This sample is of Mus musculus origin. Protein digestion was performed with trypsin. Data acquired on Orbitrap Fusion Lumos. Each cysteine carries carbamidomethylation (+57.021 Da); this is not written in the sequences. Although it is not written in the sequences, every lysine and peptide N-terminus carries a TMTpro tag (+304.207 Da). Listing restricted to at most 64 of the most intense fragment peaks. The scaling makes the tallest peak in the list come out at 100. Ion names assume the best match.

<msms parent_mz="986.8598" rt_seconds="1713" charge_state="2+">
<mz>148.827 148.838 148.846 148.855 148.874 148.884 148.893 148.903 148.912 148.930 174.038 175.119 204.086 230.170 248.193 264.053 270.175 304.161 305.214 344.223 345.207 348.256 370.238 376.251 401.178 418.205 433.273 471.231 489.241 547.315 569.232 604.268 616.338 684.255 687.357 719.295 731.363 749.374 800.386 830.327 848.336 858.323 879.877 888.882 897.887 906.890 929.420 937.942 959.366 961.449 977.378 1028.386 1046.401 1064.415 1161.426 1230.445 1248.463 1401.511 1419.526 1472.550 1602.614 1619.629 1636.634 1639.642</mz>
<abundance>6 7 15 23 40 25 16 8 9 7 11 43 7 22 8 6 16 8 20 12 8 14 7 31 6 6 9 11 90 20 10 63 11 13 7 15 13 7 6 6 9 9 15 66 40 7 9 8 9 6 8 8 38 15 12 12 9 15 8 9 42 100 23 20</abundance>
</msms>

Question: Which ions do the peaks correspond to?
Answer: {"y4": 489.241, "y5": 604.268, "y1": 175.119, "y9-98": 1046.401, "b1": 376.251, "b3": 547.315, "whole tag": 305.214, "y6": 719.295, "a1": 348.256, "b5-98": 731.363, "y10-98": 1161.426, "b4-98": 616.338, "y4-18": 471.231, "y7": 848.336, "y8-18": 959.366, "b2": 433.273, "y8": 977.378, "y2": 304.161, "y3-17": 401.178, "y7-18": 830.327, "y3": 418.205}

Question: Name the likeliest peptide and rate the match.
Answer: AGNS[+79.9663]DS[+79.9663]EEDDANER - 99%

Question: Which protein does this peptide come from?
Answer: WASH complex subunit 2 (Washc2, Q6PGL7), residues 154 to 167.

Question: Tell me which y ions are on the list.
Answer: y1, y2, y3, y4, y5, y6, y7 and y8.

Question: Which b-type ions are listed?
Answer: b1, b2 and b3.

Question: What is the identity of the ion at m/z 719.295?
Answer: m/z 719.295, ion y6, the last 6 residues (DDANER), charge 1+.